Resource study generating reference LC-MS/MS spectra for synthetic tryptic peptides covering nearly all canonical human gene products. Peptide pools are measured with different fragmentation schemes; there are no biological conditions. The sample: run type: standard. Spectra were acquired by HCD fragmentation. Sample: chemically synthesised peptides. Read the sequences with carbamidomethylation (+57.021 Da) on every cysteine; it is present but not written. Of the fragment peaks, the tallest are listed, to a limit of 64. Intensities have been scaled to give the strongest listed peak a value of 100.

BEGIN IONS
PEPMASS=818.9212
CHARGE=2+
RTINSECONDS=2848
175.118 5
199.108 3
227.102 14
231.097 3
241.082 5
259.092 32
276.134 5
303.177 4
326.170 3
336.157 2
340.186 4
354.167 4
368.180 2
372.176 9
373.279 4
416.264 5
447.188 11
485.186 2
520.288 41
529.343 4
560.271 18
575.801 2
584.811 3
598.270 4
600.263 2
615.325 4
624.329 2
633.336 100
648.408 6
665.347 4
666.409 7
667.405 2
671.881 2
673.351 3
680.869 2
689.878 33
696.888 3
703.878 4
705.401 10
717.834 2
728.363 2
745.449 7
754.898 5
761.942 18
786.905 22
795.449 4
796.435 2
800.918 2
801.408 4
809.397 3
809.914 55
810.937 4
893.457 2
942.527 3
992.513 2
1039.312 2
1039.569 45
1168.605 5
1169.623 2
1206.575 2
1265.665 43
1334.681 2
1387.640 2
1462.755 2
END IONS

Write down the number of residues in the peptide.
The peptide is 13 residues long.

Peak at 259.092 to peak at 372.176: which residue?
The gap comes to 113.084. The residue that fits is leucine or isoleucine (L/I), residue mass 113.084.

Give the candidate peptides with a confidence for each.
EELPEPFEHLLQR (99%)

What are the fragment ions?
175.12 = y_1, 199.11 = internal PE-CO, 227.10 = internal PE, 231.10 = a_2, 241.08 = b_2-H2O, 259.09 = b_2, 303.18 = y_2, 340.19 = internal ELP, 354.17 = b_3-H2O, 372.18 = b_3, 416.26 = y_3, 520.29 = y_8^2, 529.34 = y_4, 575.80 = y_9-H2O^2, 584.81 = y_9^2, 598.27 = b_5, 600.26 = internal PEPFE, 624.33 = y_10-H2O^2, 633.34 = y_10^2, 666.41 = y_5, 680.87 = y_11-H2O^2, 689.88 = y_11^2, 795.45 = y_6, 809.91 = precursor-H2O^2, 942.53 = y_7, 1039.57 = y_8, 1168.61 = y_9, 1265.67 = y_10, 1334.68 = b_11

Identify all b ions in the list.
b2, b3, b5 and b11.

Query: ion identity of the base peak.
m/z: 633.336 | Ion: y_10^2 | Description: the last 10 residues (PEPFEHLLQR), charge 2+